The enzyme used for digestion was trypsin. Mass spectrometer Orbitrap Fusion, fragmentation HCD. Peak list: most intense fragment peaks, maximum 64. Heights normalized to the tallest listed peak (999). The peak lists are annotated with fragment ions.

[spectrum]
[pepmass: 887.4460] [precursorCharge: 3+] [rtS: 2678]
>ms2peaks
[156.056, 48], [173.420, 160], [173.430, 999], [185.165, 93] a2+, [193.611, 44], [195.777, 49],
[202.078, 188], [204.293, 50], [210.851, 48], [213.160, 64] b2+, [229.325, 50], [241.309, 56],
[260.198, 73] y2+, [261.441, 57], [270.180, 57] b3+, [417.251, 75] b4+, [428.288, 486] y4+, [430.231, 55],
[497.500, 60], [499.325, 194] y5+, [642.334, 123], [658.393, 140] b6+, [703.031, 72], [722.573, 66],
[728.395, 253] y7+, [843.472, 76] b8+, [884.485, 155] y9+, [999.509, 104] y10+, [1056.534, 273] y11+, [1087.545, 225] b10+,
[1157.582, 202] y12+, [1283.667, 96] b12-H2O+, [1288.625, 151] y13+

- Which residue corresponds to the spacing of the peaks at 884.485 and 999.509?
  Delta = 115.024; match: aspartate (D) (residue mass 115.027).

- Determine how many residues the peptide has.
  Length: 26 residues.

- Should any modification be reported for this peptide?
  No modification to report.

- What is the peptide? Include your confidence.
  1) IVGFLQGQDEITAMTGDGVNDAPALK [very high, 99%]